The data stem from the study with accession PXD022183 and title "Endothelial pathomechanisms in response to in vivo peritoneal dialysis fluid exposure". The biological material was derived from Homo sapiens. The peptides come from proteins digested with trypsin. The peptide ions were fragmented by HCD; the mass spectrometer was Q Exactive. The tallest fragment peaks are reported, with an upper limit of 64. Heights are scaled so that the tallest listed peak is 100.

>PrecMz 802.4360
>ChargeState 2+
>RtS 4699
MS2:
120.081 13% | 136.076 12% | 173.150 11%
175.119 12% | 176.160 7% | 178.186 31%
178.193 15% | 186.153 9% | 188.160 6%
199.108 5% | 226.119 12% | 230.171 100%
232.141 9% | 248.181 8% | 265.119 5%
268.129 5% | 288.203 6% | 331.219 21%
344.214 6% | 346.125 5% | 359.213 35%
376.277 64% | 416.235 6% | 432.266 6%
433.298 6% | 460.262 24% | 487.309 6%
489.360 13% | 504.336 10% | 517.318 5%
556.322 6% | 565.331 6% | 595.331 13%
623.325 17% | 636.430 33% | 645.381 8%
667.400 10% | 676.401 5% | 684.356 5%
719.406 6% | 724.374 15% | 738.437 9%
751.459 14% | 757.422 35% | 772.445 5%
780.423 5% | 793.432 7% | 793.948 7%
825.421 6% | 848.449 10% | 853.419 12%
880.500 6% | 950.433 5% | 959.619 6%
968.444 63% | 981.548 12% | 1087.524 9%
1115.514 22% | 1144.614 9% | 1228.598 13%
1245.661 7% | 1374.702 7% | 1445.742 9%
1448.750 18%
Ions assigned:
120.081: imm. F
136.076: imm. Y
230.171: tag ion
265.119: internal-TY
331.219: a1
346.125: internal-TED
359.213: b1
376.277: y1
432.266: a2
460.262: b2
489.360: y2
595.331: a3
623.325: b3
636.430: y3
724.374: b4
751.459: y4
793.432: prec-H2O++
825.421: a5
853.419: b5
880.500: y5
950.433: b6-H2O
968.444: b6
981.548: y6
1087.524: a7
1115.514: b7
1144.614: y7
1228.598: b8
1245.661: y8
Top hit: [+229.1629]-ETYTEDFIK[+229.1629] - 99%
Formula: C68[13C]8H116N12[15N]2O23; Calculated monoisotopic mass: 1602.8547 Da; Share of listed intensity explained: 63%; Bonds covered: 8 of 8; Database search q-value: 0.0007; From protein: Small ribosomal subunit protein uS9m (MRPS9, P82933); Location: 67-75; Order not fixed by the main ion series: none